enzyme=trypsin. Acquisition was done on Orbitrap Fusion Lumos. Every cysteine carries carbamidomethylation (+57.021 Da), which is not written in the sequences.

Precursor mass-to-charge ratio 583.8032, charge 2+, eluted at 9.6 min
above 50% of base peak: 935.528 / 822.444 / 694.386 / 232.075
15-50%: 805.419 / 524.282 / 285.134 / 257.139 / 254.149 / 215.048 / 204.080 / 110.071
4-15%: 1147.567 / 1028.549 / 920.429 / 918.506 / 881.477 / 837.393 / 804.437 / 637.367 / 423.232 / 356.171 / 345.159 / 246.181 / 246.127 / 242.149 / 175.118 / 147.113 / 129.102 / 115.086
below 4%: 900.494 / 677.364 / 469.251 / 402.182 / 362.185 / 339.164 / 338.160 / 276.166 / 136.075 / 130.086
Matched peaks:
- 175.118: y1 +R
- 276.166: y2 +T
- 423.232: y3 +F
- 524.282: y4 +T
- 637.367: y5 +I
- 694.386: y6 +G
- 822.444: y7 +Q
- 935.528: y8 +L
- 232.075: b2 +AC
- 345.159: b3 +L
- 677.364: y6-NH3
- 804.437: y7-H2O
- 805.419: y7-NH3
- 918.506: y8-NH3
- 204.080: a2
- 242.149: int LQ
- 402.182: int CLQ
Ranked matches:
* ACLQGITFTR: 0.99
PTMs: only the fixed ones | Elemental formula: C50H83N15O15S | Monoisotopic mass: 1165.5914 Da | Bonds covered: 8 of 9 | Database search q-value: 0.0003 | Neutral mass: 1165.592 Da